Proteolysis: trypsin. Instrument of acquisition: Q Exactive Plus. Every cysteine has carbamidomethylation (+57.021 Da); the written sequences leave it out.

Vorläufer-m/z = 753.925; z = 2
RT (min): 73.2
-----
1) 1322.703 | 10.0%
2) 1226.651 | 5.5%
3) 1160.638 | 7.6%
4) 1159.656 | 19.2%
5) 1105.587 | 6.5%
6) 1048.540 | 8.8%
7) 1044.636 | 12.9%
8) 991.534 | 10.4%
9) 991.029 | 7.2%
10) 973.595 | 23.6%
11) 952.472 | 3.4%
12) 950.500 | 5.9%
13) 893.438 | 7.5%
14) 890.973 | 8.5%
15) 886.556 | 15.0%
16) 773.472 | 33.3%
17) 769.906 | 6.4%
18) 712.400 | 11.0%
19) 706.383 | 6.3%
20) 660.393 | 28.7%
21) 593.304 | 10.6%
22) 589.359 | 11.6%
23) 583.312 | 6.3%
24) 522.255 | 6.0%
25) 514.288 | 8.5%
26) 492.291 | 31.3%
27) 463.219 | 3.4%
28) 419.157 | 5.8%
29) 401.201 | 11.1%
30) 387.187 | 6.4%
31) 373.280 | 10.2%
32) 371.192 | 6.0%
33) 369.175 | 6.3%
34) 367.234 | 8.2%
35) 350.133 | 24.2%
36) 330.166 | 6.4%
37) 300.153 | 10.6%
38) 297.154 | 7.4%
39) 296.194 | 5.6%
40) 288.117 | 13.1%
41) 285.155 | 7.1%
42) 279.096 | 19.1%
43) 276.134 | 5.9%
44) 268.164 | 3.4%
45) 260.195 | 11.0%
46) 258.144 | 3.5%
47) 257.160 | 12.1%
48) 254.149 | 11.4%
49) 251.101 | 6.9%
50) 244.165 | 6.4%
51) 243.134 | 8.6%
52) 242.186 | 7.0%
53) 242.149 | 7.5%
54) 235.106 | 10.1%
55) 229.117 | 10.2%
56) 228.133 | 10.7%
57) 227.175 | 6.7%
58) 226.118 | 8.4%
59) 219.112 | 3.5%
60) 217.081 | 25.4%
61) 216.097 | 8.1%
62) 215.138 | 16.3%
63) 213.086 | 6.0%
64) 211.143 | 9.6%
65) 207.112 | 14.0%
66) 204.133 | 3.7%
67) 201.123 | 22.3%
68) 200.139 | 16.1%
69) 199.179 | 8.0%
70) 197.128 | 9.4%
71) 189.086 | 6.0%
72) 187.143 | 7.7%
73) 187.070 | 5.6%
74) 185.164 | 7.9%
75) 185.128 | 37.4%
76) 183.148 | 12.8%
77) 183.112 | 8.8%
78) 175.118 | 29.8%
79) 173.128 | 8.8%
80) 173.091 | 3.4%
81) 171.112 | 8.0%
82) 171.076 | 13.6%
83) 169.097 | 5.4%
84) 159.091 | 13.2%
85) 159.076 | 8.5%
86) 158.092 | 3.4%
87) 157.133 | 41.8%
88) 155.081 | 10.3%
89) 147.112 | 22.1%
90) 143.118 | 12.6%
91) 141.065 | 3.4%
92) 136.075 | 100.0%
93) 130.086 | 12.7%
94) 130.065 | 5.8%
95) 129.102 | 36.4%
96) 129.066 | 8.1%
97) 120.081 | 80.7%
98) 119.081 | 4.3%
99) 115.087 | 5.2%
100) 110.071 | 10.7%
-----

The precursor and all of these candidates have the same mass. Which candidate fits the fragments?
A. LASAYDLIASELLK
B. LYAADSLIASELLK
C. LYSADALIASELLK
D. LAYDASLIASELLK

Answer: D
Number of matched b and y ions: 9 for A, 9 for B, 7 for C and 13 for D.

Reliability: 99%
Annotated peaks: y1-H2O at 129.102 | y1-NH3 at 130.086 | imm. Y at 136.075 | y1 at 147.112 | a2 at 157.133 | b2 at 185.128 | y2-H2O at 242.186 | y2 at 260.195 | ASE internal at 288.117 | SEL internal at 330.166 | AYD internal at 350.133 | y3 at 373.280 | DASL internal at 387.187 | IASE internal at 401.201 | b4 at 463.219 | y5 at 589.359 | y6 at 660.393 | y7 at 773.472 | y8 at 886.556 | y9 at 973.595 | y10 at 1044.636 | y11 at 1159.656 | y12 at 1322.703